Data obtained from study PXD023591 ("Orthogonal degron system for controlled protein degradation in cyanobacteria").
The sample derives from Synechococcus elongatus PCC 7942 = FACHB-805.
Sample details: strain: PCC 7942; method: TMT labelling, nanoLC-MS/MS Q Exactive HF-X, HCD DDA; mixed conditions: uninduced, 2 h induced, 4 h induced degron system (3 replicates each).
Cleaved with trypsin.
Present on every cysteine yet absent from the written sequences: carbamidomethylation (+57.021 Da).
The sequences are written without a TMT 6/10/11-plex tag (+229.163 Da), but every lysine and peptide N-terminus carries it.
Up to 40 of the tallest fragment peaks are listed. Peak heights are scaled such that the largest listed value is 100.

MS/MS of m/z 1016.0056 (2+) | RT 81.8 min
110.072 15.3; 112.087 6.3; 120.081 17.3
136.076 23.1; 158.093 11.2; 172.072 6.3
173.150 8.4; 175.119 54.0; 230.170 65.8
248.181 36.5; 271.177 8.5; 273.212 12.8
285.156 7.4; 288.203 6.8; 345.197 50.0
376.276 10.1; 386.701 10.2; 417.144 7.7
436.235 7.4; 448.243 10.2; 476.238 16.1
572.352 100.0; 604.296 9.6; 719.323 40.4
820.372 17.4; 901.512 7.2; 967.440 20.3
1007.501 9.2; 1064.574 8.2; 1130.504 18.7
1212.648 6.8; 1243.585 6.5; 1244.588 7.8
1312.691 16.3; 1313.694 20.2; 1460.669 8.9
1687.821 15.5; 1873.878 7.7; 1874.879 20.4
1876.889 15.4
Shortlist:
- DMQDTFYLTDGNLLR | 99%
Chemical formula: C86[13C]4H140N21[15N]O29S
Bond coverage: 11 of 14
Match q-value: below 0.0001
Precursor neutral mass: 2029.997 Da
Ions assigned: 112.087 -> imm. R-NH3 | 120.081 -> imm. F | 136.076 -> imm. Y | 158.093 -> y1-NH3 | 172.072 -> internal GN | 175.119 -> y1 | 230.170 -> whole tag | 271.177 -> y2-NH3 | 285.156 -> internal GNL | 288.203 -> y2 | 345.197 -> b1 | 448.243 -> a2 | 476.238 -> b2 | 572.352 -> y5 | 604.296 -> b3 | 719.323 -> b4 | 820.372 -> b5 | 901.512 -> y8 | 967.440 -> b6 | 1007.501 -> prec-NH3(2+) | 1064.574 -> y9 | 1130.504 -> b7 | 1243.585 -> b8 | 1244.588 -> b8 isotope | 1312.691 -> y11 | 1313.694 -> y11 isotope